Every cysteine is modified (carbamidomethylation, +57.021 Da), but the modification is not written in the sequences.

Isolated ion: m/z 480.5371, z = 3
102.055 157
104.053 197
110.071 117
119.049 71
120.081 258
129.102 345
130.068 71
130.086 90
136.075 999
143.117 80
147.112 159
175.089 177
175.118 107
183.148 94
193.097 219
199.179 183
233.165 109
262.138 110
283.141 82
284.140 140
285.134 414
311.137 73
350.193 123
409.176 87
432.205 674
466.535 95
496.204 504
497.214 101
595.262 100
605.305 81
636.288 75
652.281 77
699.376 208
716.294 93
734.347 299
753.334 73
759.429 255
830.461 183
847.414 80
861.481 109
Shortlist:
1. FHFYEGYSM(+15.99)DK - 99%
Calculated mass: 1438.5864 Da
Intensity explained: 60%
Backbone bonds with an ion: 8 of 10
Taxon: Bacillus atrophaeus
Fragment ions:
147.112  y1
262.138  y2
409.176  y3
496.204  y4
716.294  y6
285.134  b2
432.205  b3
595.262  b4
129.102  y1-H2O
130.086  y1-NH3
283.141  FY-CO internal
311.137  FY internal
102.055  E immonium
104.053  M immonium
110.071  H immonium
120.081  F immonium
136.075  Y immonium

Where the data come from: Sample from Bacillus atrophaeus ATCC 9372. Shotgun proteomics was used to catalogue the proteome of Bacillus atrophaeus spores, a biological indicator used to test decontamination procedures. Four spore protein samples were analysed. Spore proteins briefly migrated on SDS-PAGE, excised as a single band, trypsin digested, and analysed by LC-MS/MS on a Q Exactive HF. Sample conditions: strain: ATCC 9372; material: spores; extract: SDS-PAGE single band, trypsin digest. Protein digestion was performed with trypsin. Acquisition was done on Q Exactive HF.